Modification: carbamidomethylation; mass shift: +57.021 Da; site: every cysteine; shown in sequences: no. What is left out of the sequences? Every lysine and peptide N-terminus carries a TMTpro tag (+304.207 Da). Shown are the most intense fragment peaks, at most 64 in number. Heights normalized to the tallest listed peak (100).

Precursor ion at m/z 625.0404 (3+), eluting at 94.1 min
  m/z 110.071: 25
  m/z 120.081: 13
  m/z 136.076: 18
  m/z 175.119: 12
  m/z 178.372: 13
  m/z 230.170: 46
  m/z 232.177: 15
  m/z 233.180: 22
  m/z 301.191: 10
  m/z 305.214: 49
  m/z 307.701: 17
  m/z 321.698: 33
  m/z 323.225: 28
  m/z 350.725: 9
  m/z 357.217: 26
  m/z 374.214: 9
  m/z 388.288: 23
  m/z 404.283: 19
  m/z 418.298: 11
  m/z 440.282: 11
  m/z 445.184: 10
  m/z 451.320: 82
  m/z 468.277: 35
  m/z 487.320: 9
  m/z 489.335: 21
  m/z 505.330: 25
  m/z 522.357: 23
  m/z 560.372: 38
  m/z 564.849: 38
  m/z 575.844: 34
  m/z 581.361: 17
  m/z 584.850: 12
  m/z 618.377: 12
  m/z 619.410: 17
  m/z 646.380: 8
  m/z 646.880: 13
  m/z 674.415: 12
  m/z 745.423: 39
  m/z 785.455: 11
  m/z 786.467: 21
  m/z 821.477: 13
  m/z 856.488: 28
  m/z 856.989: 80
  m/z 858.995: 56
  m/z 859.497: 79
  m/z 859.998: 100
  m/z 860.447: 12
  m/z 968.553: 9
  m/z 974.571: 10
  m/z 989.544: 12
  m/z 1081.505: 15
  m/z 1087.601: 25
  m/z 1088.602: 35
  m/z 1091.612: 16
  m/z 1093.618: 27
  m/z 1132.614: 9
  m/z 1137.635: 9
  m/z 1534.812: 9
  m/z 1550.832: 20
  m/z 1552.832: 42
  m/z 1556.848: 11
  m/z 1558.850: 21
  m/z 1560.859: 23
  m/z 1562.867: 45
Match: YIKDYMK
Confidence: 0.99
Elemental formula: C69[13C]21H144N12[15N]6O21S
Calculated monoisotopic mass: 1872.1001 Da
Mass error: -0.4 ppm
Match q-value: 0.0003
Observed mass: 1872.099 Da
Peak labels:
y1+: 451.32
y3+: 745.42
y4+: 860.45
y5++: 646.88
b1+: 468.28
b2+: 581.36
b4++: 564.85
b5++: 646.38
a1+: 440.28
immonium Y: 136.08
intact tag: 305.21

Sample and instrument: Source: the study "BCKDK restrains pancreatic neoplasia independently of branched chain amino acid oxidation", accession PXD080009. Sample: Mus musculus. Conditions of this sample: material: pancreas tissue; extract: phosphopeptide enrichment (Fe-NTA). The digest was prepared with trypsin. Measured on Orbitrap Fusion Lumos (HCD).